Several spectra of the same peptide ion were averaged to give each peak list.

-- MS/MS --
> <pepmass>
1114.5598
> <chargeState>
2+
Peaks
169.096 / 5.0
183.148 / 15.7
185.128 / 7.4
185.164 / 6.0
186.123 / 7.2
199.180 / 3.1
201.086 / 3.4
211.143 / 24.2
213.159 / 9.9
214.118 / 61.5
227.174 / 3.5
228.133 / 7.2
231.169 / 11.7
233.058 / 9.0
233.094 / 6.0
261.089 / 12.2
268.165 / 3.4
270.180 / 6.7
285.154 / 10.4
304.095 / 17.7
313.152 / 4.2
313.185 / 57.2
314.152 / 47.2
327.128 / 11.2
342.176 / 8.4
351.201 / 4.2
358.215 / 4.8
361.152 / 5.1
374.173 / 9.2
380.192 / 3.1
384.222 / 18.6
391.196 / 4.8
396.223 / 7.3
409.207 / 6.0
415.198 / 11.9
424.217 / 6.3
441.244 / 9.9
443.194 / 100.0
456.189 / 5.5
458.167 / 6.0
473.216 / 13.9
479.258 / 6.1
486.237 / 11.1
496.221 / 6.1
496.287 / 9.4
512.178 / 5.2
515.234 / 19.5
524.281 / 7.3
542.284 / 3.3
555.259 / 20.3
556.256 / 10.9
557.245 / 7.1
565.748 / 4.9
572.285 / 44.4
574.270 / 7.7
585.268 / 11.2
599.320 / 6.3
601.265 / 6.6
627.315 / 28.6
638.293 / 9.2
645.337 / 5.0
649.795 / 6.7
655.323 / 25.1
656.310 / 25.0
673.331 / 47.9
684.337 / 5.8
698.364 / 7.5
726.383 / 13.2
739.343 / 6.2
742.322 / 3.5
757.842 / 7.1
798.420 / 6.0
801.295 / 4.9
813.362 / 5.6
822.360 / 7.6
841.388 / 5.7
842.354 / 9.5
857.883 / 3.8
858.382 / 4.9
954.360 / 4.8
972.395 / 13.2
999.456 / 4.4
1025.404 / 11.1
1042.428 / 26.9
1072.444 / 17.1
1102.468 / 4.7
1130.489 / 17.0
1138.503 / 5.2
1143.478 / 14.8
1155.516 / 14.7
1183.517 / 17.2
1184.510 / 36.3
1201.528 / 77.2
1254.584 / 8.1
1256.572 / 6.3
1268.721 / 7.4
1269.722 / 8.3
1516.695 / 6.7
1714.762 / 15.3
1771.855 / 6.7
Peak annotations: 231.169: y2 +VL; 214.118: b2 +VN; 313.185: b3 +V; 384.222: b4 +A; 441.244: b5 +G; 572.285: b6 +M; 673.331: b7 +T; 999.456: b10 +PDN; 1130.489: b11 +M; 1201.528: b12 +A; 1714.762: b17; 213.159: y2-H2O; 424.217: b5-NH3; 555.259: b6-NH3; 655.323: b7-H2O; 656.310: b7-NH3; 1183.517: b12-H2O; 1184.510: b12-NH3; 186.123: a2; 645.337: a7; 228.133: VAG internal; 270.180: VAV internal; 285.154: NVA internal; 304.095: CEA internal; 314.152: PLC internal; 327.128: PDN internal; 342.176: NVAG internal; 361.152: AGMT internal; 443.194: PLCE internal; 458.167: PDNM internal; 627.315: PLCEAI internal; 556.256: b6-NH3 iso1
Peptide matches: {"VNVAGMTPDNMAPLCEAIVAVL": "almost certain, 99%"}
Mods: none; Chemical formula: C96H162N24O30S3; Intensity explained: 59%; Bonds covered: 11 of 21; Protein: Aspartate aminotransferase (aspC, P00509); Order not shown by the fragments: V1-N2, P8-N10, P13-A17, I18-A20, V21-L22

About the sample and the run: Sample species: Escherichia coli. The fragmentation method was HCD.